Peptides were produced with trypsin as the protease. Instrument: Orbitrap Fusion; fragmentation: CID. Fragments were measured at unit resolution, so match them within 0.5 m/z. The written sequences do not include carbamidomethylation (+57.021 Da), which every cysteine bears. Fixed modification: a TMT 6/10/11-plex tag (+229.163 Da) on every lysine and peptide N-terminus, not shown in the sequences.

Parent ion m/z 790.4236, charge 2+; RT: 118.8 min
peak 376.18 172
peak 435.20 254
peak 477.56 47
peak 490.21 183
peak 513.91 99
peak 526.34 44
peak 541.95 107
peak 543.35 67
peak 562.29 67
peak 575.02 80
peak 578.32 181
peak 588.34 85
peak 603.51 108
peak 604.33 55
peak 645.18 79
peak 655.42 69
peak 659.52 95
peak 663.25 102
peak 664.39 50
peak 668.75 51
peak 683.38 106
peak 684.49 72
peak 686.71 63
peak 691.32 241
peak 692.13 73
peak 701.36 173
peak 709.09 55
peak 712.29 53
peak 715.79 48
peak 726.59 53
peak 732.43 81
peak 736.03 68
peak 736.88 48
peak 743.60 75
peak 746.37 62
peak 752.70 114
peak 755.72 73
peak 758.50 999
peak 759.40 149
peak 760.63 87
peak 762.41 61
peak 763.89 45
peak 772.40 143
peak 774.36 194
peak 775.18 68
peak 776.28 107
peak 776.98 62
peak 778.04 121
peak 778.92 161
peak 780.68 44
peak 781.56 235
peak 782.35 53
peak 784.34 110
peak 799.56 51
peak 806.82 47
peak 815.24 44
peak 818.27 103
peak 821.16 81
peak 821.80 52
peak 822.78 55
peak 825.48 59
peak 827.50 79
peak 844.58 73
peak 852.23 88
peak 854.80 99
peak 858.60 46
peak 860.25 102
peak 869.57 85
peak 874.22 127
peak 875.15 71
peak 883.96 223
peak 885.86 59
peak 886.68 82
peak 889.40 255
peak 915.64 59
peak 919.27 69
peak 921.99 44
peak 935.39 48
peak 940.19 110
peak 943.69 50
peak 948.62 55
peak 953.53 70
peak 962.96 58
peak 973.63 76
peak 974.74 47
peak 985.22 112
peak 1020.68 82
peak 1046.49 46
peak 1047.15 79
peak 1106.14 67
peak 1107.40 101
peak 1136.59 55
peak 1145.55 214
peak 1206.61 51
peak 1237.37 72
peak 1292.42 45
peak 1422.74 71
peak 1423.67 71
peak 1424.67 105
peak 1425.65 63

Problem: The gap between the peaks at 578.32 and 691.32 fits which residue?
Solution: gap=113.00; residue=leucine or isoleucine (L/I); residue mass=113.08

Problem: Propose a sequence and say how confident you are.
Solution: GSFGLPGQGDFLR [very likely, 95%]

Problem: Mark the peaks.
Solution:
- y3, 435.20
- y8, 889.40
- y11, 1206.61
- b4, 578.32
- b5, 691.32
- b8, 973.63
- b10, 1145.55
- y7-H2O, 774.36
- b7-H2O, 827.50
- precursor-H2O(2+), 781.56
- b5 M+1, 692.13
- y7-H2O M+1, 775.18
- b8 M+1, 974.74